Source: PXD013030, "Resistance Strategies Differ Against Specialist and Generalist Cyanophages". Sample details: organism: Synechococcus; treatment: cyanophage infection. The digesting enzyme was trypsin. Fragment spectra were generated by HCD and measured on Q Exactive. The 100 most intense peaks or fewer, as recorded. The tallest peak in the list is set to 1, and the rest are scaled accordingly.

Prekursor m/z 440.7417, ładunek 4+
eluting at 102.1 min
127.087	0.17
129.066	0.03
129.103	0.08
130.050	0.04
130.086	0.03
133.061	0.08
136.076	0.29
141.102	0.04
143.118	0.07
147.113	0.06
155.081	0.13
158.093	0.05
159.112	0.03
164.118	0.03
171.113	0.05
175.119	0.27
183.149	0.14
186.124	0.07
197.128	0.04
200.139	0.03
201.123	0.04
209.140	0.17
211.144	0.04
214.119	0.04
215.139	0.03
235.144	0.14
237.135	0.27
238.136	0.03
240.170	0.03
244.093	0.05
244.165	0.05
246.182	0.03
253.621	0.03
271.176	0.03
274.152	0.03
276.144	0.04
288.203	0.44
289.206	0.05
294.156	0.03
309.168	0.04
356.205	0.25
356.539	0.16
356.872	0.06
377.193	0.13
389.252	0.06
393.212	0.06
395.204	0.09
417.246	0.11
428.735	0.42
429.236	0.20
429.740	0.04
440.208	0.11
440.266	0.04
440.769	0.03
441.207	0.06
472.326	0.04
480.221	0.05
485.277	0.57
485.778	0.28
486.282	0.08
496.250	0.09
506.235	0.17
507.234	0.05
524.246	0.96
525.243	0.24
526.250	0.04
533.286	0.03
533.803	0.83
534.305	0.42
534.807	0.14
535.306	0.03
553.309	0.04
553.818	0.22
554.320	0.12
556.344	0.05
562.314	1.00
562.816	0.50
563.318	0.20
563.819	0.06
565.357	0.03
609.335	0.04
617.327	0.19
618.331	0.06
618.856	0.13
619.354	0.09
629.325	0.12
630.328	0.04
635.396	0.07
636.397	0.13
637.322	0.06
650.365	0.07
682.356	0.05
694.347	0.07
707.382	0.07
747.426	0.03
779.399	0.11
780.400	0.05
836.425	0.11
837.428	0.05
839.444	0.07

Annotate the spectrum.
175.119 = y1 +R, 288.203 = y2 +I, 417.246 = y3 +E, 629.325 = y5 +PD, 428.735 = y7²⁺ +AR, 485.277 = y8²⁺ +I, 533.803 = y9²⁺ +P, 356.205 = y9³⁺, 562.314 = y10²⁺ +G, 618.856 = y11²⁺ +I, 237.135 = b2 +HV, 294.156 = b3 +G, 395.204 = b4 +T, 524.246 = b5 +E, 694.347 = b7 +IG, 158.093 = y1-NH3, 271.176 = y2-NH3, 839.444 = y7-NH3, 553.309 = y10-H2O²⁺, 276.144 = b3-H2O, 377.193 = b4-H2O, 506.235 = b5-H2O, 253.621 = b5-H2O²⁺, 209.140 = a2, 496.250 = a5, 127.087 = int GP-CO, 143.118 = int IG-CO, 155.081 = int GP, 171.113 = int IG, 183.149 = int PI-CO, 211.144 = int PI, 650.365 = int PIARPD, 238.136 = b2 isotope, 289.206 = y2 isotope, 356.539 = y9³⁺ isotope, 356.872 = y9³⁺ 2nd isotope, 429.236 = y7²⁺ isotope, 429.740 = y7²⁺ 2nd isotope, 485.778 = y8²⁺ isotope, 486.282 = y8²⁺ 2nd isotope, 507.234 = b5-H2O isotope, 534.305 = y9²⁺ isotope, 534.807 = y9²⁺ 2nd isotope, 535.306 = y9²⁺ 3rd isotope, 562.816 = y10²⁺ isotope, 563.318 = y10²⁺ 2nd isotope, 563.819 = y10²⁺ 3rd isotope, 619.354 = y11²⁺ isotope, 630.328 = y5 isotope

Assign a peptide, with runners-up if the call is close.
HVGTEIGPIARPDEIR
Assignment confidence: confident, 99%

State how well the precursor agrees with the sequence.
theoretical_mz=440.7417; error=0.0 ppm.